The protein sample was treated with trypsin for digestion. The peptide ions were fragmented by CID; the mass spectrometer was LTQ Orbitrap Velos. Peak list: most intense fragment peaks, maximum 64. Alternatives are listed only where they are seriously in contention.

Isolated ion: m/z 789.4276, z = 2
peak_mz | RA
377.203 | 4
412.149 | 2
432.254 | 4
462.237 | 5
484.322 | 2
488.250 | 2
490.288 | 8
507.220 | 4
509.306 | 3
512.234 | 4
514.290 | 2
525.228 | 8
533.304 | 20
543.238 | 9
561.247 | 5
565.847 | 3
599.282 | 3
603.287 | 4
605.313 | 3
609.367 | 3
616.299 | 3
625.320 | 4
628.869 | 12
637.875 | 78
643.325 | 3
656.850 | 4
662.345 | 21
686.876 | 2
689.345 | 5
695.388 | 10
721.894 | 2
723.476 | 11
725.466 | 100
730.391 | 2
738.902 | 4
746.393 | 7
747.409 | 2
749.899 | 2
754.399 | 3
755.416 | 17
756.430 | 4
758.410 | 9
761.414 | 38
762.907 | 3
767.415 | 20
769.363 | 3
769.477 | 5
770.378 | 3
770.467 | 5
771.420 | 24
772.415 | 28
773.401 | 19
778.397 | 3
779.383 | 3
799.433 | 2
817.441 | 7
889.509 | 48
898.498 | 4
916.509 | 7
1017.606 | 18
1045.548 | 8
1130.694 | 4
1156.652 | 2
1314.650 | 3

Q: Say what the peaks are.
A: 432.254: y4; 533.304: y5; 662.345: y6; 761.414: y7; 889.509: y8; 1017.606: y9; 509.306: y9(2+); 1130.694: y10; 565.847: y10(2+); 609.367: y11(2+); 637.875: y12(2+); 695.388: y13(2+); 738.902: y14(2+); 561.247: b6; 689.345: b7; 817.441: b8; 916.509: b9; 1045.548: b10; 628.869: y12-H2O(2+); 686.876: y13-NH3(2+); 730.391: y14-NH3(2+); 543.238: b6-H2O; 799.433: b8-H2O; 898.498: b9-H2O

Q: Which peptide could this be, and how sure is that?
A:
* TSDGSLKKVETTVGR | 99%

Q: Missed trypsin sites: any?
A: 2 found, after K7 and K8.

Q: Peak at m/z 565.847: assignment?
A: That peak, m/z 565.847, is y10(2+): the last 10 residues (LKKVETTVGR), charge 2+.